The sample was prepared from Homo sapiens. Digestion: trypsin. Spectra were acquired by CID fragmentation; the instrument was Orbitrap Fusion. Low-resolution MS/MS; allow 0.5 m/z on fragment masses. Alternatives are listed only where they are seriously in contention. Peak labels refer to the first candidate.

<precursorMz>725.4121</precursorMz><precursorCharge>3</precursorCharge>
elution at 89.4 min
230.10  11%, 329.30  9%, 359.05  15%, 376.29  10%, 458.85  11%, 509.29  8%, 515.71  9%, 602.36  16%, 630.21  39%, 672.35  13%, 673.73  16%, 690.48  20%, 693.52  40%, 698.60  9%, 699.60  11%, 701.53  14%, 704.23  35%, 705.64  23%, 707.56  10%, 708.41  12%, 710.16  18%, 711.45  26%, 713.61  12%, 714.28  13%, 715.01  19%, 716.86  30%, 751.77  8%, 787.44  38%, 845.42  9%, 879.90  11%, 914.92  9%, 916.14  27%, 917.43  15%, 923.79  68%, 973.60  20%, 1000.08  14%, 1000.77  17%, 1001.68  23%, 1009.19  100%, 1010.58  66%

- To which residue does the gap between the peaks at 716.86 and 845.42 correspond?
  It works out to 128.56, which fits glutamate (E) (residue mass 129.04).

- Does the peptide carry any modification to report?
  Yes. Modification entry: a TMT 6/10/11-plex tag on the N-terminus and a TMT 6/10/11-plex tag on K15.

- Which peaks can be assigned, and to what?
  716.86 is y4 | 359.05 is y4^2+ | 845.42 is y5 +E | 751.77 is y11^2+ | 879.90 is y14^2+ +GEA | 923.79 is y15^2+ +S | 329.30 is b1 +(tmt)-V | 602.36 is b4 +SGE | 787.44 is b6 +AN | 509.29 is b8^2+ +ET | 1000.77 is b15^2+ | 698.60 is y4-18 | 458.85 is y6^2+ or b7^2+ | 630.21 is y9^2+ or b10^2+

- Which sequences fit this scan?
  (tmt)-VSGEANETQIAEALK(tmt)R (0.99)